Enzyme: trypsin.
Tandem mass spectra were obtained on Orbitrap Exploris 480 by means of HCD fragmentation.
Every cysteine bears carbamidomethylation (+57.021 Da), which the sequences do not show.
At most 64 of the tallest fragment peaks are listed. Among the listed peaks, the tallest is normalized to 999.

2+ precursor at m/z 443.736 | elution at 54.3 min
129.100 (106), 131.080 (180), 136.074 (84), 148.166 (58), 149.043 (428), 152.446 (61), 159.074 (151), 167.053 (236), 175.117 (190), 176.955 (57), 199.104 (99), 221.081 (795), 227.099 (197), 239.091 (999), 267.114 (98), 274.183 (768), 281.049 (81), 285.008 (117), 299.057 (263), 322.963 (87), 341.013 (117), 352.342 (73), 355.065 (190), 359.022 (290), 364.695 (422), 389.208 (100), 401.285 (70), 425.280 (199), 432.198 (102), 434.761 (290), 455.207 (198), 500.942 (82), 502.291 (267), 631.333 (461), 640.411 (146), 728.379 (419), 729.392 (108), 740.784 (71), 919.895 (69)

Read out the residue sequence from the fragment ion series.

Precursor m/z 443.736 at 2+ works out to 885.457 Da neutral mass.

With water plus a proton (19.018) as the starting point, the y ladder from the C-terminus reads:
y1 175.117: +156.099 = R
y2 274.183: +99.066 = V
y3 389.208: +115.025 = D
y4 502.291: +113.083 = L/I
y5 631.333: +129.042 = E
y6 728.379: +97.046 = P
Between the last y ion and the whole peptide (MH+): 158.09 = possibly A + S, or G + T

These steps get as far as <gap 158.09>PELDVR, leaving the gaps open. Read L as L or I.

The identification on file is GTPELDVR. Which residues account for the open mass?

The gap of 158.09 is GT, calculated 158.069.
Peptide mass: 885.456 Da (calculated).

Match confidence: 99%
What each peak is: 274.183 y(2), 631.333 y(5), 364.695 y(6)²⁺, 728.379 y(6), 502.291 y(4), 455.207 internal-PELD, 175.117 y(1), 131.080 a(2), 159.074 b(2), 389.208 y(3)